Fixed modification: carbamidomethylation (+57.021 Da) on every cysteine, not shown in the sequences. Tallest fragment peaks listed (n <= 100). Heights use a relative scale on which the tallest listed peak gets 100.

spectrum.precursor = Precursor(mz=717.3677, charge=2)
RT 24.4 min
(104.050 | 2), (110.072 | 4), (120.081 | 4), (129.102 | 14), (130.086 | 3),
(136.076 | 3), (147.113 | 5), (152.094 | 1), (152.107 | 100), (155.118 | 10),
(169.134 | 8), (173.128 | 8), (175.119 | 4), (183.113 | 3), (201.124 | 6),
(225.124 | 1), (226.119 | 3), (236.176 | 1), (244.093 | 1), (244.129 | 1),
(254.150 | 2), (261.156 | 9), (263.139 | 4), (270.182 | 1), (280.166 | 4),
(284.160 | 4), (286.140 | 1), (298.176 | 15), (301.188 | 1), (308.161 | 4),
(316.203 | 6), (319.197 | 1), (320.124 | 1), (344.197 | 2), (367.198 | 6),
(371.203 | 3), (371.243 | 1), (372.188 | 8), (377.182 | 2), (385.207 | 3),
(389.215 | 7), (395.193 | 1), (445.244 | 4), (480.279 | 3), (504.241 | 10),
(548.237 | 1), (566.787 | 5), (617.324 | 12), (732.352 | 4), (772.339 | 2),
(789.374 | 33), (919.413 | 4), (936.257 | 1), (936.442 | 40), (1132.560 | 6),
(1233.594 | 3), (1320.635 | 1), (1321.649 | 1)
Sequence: LSTK(cr)FGDLDQNK, 99%
Formula: C63H100N16O22; Species: Escherichia coli; Precursor neutral mass: 1432.721 Da; Residues the ladder does not order: none
Labelled peaks:
147.113: y(1)
261.156: y(2)
389.215: y(3)
504.241: y(4)
617.324: y(5)
732.352: y(6)
789.374: y(7)
395.193: y(7)^2+
936.442: y(8)
1132.560: y(9)
566.787: y(9)^2+
1320.635: y(11)
201.124: b(2)
129.102: y(1)-18
130.086: y(1)-17
244.129: y(2)-17
371.203: y(3)-18
372.188: y(3)-17
919.413: y(8)-17
183.113: b(2)-18
284.160: b(3)-18
480.279: b(4)-18
173.128: a(2)
244.093: DQ internal
270.182: TK(cr)-28 internal
280.166: TK(cr)-18 internal
286.140: GDL internal
298.176: TK(cr) internal
316.203: K(cr)F-28 internal
320.124: FGD internal
344.197: K(cr)F internal
367.198: STK(cr)-18 internal
385.207: STK(cr) internal
445.244: TK(cr)F internal
120.081: immonium F
1321.649: y(11) isotope

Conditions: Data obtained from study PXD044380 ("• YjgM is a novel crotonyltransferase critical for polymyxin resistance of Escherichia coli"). The specimen is from Escherichia coli. Sample details: material: whole-cell protein; genotype: wild type; extract: crotonyl-lysine peptide enrichment. Digestion protease: trypsin. Fragmentation was carried out by HCD, with Q Exactive as the instrument.